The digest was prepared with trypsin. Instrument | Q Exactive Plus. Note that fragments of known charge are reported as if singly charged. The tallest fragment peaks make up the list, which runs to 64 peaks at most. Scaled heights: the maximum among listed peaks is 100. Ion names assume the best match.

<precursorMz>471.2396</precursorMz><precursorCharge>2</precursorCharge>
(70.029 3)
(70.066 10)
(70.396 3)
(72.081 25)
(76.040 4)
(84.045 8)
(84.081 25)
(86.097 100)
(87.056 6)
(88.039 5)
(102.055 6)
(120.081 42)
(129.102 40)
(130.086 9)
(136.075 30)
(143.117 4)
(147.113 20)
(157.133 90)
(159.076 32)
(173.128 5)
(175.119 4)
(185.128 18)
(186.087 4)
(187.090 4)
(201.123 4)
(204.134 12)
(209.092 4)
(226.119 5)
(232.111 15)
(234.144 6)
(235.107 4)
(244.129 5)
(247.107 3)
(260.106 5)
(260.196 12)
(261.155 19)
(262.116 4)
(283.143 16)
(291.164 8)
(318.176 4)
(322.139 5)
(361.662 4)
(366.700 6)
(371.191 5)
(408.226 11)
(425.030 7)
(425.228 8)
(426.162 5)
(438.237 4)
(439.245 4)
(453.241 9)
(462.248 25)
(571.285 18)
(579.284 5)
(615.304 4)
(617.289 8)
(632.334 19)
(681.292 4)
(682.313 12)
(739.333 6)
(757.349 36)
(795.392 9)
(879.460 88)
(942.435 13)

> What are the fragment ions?
y1 +K 147.11
y2 +N 261.16
y3 +F 408.23
y4 +Y 571.29
y5 +E(+57.02) 757.35
b2 +AI 185.13
b3 +E(+57.02) 371.19
y1-H2O 129.10
y1-NH3 130.09
y2-NH3 244.13
y5-H2O 739.33
a2 157.13
int(FN) 262.12
imm. K-NH3 84.08
imm. L/I 86.10
imm. N 87.06
imm. F 120.08
imm. Y 136.08

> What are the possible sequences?
AIE(+57.02)YFNK
Estimated confidence: high, 90%

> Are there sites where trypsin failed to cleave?
No site was missed.